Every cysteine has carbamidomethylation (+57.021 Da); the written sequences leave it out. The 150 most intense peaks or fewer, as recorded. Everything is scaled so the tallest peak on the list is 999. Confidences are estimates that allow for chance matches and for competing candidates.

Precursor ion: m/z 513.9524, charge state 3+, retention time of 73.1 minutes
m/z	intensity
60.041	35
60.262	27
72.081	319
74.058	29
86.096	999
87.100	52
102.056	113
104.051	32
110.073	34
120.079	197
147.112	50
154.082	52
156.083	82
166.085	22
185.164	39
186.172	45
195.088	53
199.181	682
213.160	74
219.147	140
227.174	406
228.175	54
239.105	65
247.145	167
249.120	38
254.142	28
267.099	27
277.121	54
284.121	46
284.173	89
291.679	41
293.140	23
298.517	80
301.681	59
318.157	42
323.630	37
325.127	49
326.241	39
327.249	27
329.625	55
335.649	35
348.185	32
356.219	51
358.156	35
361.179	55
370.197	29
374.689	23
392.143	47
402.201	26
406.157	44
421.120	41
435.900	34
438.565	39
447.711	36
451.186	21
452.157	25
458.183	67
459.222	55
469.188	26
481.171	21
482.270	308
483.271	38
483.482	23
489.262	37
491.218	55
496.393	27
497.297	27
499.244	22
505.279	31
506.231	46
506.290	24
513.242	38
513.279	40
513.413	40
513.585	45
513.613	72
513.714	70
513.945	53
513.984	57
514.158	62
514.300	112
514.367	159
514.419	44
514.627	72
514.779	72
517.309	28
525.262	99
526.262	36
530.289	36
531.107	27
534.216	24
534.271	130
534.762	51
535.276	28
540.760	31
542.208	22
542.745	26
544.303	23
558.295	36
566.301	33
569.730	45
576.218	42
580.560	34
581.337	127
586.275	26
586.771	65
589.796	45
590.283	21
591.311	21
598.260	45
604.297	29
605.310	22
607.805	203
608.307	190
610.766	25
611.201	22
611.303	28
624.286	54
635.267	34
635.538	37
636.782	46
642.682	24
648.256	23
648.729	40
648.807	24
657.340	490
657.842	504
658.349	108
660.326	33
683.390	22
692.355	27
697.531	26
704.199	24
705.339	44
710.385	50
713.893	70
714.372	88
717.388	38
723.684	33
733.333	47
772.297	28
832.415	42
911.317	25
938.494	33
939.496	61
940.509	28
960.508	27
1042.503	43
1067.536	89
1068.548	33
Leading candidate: LLVFEDLEVPTHK - very high, 99%
PTMs: none
Formula: C72H114N16O21
Theoretical neutral mass: 1538.8344 Da
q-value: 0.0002
From protein: Large ribosomal subunit protein uL4m (L484_014155, W9R977)
Protein positions: 207-219
Assigned peaks: 72.08 = imm(V) | 86.10 = imm(L/I) | 87.10 = imm(L/I) M+1 | 102.06 = imm(E) | 110.07 = imm(H) | 120.08 = imm(F) | 147.11 = y1 | 185.16 = int LV-CO | 199.18 = a2 | 213.16 = int LV | 219.15 = int VF-CO | 227.17 = b2 | 228.18 = b2 M+1 | 247.15 = int VF | 277.12 = int FE | 284.17 = y2 | 326.24 = b3 | 392.14 = int FED | 438.57 = y11+++ | 482.27 = y4 | 483.27 = y4 M+1 | 525.26 = y9-H2O++ | 534.27 = y9++ | 581.34 = y5 | 607.81 = y10++ | 608.31 = y10++ M+1 | 657.34 = y11++ | 657.84 = y11++ M+1 | 658.35 = y11++ M+2 | 710.39 = y6 | 713.89 = y12++ | 717.39 = b6 | 938.49 = y8 | 1067.54 = y9 | 1068.55 = y9 M+1

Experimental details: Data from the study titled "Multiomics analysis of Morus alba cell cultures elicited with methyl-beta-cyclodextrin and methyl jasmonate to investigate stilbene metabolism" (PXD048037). Source species: Morus alba. Experimental condition: material: suspension culture cells; extract: total protein, phenol extraction, tryptic digest; time: 48 h. The protease here was trypsin. Fragmentation: CID; instrument: 6550 iFunnel Q-TOF LC/MS.